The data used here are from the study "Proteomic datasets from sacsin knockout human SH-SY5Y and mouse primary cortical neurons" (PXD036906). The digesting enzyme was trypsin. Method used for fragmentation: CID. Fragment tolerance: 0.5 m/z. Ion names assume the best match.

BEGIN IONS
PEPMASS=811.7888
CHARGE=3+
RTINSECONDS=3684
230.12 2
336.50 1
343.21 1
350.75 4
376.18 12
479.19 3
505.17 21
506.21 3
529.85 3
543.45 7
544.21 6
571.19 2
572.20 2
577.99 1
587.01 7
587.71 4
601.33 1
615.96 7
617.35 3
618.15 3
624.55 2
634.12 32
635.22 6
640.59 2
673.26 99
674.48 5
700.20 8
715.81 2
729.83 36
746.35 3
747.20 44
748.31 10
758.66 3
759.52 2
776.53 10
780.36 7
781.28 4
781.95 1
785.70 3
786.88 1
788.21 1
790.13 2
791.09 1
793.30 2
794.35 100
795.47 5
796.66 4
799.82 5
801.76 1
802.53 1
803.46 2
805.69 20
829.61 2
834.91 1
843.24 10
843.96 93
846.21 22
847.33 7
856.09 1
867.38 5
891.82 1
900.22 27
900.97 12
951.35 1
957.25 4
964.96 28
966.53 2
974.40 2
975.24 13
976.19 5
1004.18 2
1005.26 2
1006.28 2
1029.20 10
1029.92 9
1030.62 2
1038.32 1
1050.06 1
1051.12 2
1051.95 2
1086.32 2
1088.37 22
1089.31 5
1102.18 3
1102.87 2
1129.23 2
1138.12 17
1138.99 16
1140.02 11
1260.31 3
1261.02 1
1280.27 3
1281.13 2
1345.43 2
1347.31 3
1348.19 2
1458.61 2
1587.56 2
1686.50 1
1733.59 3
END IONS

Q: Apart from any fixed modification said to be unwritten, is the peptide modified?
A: Yes, it is modified: a TMT 6/10/11-plex tag on the N-terminus, a TMT 6/10/11-plex tag on K1, carbamidomethylation on C4 and a TMT 6/10/11-plex tag on K15.

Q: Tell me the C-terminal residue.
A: Lysine (K).

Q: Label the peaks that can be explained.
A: {"376.18": "y1", "505.17": "y2", "634.12": "y3", "747.20": "y4", "846.21": "y5", "975.24": "y6", "1088.37": "y7", "1260.31": "y9", "1347.31": "y10", "1733.59": "y13", "867.38": "y13^2", "700.20": "b2", "350.75": "b2^2", "1345.43": "b8", "673.26": "b8^2", "729.83": "b9^2", "1587.56": "b10", "794.35": "b10^2", "843.96": "b11^2", "900.22": "b12^2", "964.96": "b13^2", "1029.20": "b14^2", "780.36": "b3-NH3", "805.69": "precursor-H2O^3", "506.21": "y2 isotope", "635.22": "y3 isotope", "748.31": "y4 isotope", "781.28": "b3-NH3 isotope", "847.33": "y5 isotope", "976.19": "y6 isotope", "1089.31": "y7 isotope", "1348.19": "y10 isotope"}

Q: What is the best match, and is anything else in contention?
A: [TMT6plex]-K[TMT6plex]LPC[Carbamidomethyl]ESGDLEVIEEK[TMT6plex]
Certainty: high, 99%

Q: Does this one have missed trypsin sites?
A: 1 left uncut: after K1.

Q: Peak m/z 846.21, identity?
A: m/z 846.21 corresponds to y5, i.e. the last 5 residues (VIEEK), charge 1+.

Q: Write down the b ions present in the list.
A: b2, b8, b9, b10, b11, b12, b13 and b14.

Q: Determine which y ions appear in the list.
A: y1, y2, y3, y4, y5, y6, y7, y9, y10 and y13.